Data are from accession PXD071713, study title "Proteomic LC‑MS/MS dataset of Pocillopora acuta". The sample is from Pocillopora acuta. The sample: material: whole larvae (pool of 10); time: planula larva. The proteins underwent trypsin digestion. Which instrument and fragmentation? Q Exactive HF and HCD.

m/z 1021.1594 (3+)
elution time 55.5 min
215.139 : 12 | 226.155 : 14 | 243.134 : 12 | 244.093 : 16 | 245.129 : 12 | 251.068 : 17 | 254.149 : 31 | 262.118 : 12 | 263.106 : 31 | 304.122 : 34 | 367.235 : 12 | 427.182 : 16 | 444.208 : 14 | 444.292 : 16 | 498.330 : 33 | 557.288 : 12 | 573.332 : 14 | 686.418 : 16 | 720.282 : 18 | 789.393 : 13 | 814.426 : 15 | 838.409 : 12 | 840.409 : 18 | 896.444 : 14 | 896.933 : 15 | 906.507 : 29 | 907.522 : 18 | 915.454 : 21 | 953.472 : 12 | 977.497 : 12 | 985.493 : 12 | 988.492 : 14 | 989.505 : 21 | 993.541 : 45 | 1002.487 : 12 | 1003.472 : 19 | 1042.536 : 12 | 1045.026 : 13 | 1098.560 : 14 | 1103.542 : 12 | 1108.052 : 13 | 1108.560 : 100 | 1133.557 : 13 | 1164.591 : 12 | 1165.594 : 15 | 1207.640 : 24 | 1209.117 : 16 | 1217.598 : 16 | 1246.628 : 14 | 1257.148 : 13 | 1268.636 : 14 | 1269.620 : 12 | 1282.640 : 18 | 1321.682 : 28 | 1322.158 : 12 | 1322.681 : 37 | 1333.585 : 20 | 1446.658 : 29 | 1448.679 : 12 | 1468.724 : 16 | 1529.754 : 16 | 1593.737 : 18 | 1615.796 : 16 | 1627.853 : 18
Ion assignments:
| m/z | ion |
|---|---|
| 444.29 | y4 |
| 573.33 | y5 +E |
| 686.42 | y6 +L |
| 906.51 | y8 +GY |
| 993.54 | y9 +S |
| 1108.56 | y10 +D |
| 1207.64 | y11 +V |
| 1321.68 | y12 +N |
| 1468.72 | y13 +F |
| 1615.80 | y14 +F |
| 720.28 | b6 |
| 1333.59 | b11 |
| 1446.66 | b12 +L |
| 1593.74 | b13 +F |
| 989.51 | y17-NH3^2+ |
| 427.18 | b4-H2O |
| 1003.47 | b9-CH4SO |
| 1322.68 | y12 isotope |
Peptide call: (ac)-AETTQM(ox)LSFHELFFNVDSGYLEGLVR (0.90)
PTMs: acetylation on the N-terminus and oxidation on M6 | Calculated monoisotopic mass: 3060.4539 Da | Share of listed intensity explained: 40% | Backbone bonds with an ion: 12 of 25 | Observed mass: 3060.456 Da | Residues whose order the peaks leave open: A1-M6, L7-E11, G19-Y20, G23-R26